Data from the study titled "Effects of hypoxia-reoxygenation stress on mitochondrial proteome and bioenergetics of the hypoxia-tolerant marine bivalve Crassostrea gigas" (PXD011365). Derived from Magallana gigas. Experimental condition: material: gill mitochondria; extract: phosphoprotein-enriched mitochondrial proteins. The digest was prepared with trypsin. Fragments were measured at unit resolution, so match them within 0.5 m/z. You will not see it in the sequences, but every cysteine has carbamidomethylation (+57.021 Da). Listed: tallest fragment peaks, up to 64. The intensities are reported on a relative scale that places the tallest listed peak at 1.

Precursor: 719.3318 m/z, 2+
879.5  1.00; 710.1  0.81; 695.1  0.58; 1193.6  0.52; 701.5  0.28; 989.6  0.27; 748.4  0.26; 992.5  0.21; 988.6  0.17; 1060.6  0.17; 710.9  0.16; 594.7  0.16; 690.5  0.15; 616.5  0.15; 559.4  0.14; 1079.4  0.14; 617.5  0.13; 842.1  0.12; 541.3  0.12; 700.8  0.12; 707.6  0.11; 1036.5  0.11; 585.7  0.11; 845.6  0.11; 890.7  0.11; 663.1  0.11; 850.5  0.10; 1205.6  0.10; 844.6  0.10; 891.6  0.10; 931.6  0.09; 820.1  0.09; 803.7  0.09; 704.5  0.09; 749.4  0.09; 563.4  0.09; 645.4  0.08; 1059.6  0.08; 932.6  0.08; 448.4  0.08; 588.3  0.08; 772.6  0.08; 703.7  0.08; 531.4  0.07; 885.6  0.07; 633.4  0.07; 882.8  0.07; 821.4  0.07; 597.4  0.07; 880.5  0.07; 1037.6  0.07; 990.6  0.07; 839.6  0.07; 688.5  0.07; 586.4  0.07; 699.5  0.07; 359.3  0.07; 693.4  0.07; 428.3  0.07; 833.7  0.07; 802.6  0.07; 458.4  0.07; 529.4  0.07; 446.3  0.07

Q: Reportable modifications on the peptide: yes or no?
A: No.

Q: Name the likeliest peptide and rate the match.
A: IMNSIMDEIEDK
Match probability: 99%

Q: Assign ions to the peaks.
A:
- 359.3: b3
- 428.3: b4-H2O
- 446.3: b4
- 541.3: b5-H2O
- 559.4: b5
- 588.3: y10-H2O++
- 597.4: y10++
- 633.4: y5
- 663.1: y11++
- 690.5: b6
- 710.1: precursor-H2O++
- 748.4: y6
- 749.4: y6 isotope
- 879.5: y7
- 880.5: y7 isotope
- 992.5: y8
- 1079.4: y9
- 1193.6: y10

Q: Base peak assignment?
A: m/z 879.5 = y7; the last 7 residues (MDEIEDK), charge 1+.

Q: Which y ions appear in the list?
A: y5, y6, y7, y8, y9, y10 and y11.

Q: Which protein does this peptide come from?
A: Uncharacterized protein (A0A8W8IGH8), residues 373 to 384.